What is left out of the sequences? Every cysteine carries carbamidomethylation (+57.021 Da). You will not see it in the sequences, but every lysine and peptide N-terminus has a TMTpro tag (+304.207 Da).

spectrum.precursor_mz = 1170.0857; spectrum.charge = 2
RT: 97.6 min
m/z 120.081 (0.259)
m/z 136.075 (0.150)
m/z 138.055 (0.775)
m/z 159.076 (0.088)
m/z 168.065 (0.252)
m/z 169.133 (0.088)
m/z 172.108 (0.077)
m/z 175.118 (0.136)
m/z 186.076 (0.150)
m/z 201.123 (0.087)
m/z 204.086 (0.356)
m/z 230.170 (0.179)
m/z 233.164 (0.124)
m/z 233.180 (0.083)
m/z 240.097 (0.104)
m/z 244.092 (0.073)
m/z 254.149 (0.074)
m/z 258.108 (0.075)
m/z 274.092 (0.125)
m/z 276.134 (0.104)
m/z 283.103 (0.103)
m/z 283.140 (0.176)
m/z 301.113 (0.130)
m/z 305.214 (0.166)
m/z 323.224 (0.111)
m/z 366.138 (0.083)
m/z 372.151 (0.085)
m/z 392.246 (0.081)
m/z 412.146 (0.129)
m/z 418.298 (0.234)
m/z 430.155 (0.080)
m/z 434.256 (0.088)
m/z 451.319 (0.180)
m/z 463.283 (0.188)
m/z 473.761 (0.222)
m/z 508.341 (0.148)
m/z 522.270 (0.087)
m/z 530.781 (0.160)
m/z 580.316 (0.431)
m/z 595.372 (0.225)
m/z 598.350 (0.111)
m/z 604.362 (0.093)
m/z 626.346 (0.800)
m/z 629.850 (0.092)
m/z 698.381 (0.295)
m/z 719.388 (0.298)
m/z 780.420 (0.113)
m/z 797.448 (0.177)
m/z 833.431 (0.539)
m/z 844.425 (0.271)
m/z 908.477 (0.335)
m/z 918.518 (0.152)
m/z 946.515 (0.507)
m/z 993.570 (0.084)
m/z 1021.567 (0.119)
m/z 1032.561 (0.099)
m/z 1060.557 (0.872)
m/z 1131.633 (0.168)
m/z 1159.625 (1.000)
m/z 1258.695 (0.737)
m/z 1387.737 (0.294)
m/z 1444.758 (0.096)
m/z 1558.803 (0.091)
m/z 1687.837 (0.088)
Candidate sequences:
* LGEDNINVVEGNEQFISAS 99%
PTMs: only the fixed ones
Chemical formula: C94[13C]7H160N24[15N]2O37
Theoretical neutral mass: 2338.1613 Da
Error: -1.9 ppm
Share of listed intensity explained: 44%
Cleavages seen: 12 of 18
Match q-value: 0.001
From protein: Serine protease 1 (PRSS1, P00760)
Protein positions: 73-91
Protein's organism: Bos taurus
Peptide ends: one end was not made by the enzyme
Stretches of unproven order: G2-E3, Q14-S19
Ions assigned:
1159.63 → b8
1060.56 → b7
1258.70 → b9
833.43 → b5
946.52 → b6
719.39 → b4
1387.74 → b10
120.08 → imm F
418.30 → b1
1131.63 → a8
305.21 → whole tag
918.52 → a6
301.11 → internal-EGN
283.10 → internal-EGN-H2O
1032.56 → a7
1444.76 → b11
604.36 → b3
1558.80 → b12
1687.84 → b13
159.08 → y2-H2O
372.15 → internal-NEQ
430.16 → internal-EGNE

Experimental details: In terms of species, the sample is from Homo sapiens. Protein digestion was performed with trypsin. Instrument: Orbitrap Exploris 480, HCD.